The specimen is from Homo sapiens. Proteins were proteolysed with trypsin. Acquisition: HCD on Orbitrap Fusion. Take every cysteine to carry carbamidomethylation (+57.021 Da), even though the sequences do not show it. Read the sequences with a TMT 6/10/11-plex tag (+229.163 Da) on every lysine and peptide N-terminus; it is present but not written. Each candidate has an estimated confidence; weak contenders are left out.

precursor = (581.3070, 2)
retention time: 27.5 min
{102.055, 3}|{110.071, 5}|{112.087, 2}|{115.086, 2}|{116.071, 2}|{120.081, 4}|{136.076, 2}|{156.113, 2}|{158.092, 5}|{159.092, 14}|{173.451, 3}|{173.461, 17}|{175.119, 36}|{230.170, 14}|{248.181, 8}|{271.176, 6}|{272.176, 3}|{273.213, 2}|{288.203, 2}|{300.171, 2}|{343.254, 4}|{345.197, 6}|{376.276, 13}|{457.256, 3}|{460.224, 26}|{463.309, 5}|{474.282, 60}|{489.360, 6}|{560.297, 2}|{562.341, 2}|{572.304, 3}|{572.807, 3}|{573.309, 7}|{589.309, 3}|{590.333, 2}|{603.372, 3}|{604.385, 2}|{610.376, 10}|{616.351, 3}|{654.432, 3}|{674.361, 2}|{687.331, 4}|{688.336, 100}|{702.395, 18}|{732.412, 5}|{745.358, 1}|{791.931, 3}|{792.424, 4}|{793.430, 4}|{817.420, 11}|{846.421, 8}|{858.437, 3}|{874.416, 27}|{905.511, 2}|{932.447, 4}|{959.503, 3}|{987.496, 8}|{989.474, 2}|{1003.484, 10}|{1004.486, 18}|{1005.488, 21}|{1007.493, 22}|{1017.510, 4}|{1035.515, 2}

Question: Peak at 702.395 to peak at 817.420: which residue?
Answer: Taking the difference yields 115.025, in agreement with aspartate (D), residue mass 115.027.

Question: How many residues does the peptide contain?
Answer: A total of 7 residues.

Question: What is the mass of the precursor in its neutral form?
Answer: 1160.599 Da; that is (m/z − 1.00728) times 2.

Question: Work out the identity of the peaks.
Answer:
175.119  y1
288.203  y2
474.282  y3
589.309  y4
702.395  y5
817.420  y6
345.197  b1
460.224  b2
573.309  b3
688.336  b4
874.416  b5
987.496  b6
158.092  y1-NH3
271.176  y2-NH3
457.256  y3-NH3
846.421  a5
959.503  a6
572.304  parent-H2O^2
272.176  int(WL-CO)
300.171  int(WL)
112.087  imm R-NH3
159.092  imm W
230.170  intact tag
572.807  parent-H2O^2+i

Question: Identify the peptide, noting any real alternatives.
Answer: DDIDWLR (prob. 0.99)

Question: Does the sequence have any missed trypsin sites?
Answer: Zero.

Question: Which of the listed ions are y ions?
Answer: y1, y2, y3, y4, y5 and y6.

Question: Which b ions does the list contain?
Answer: b1, b2, b3, b4, b5 and b6.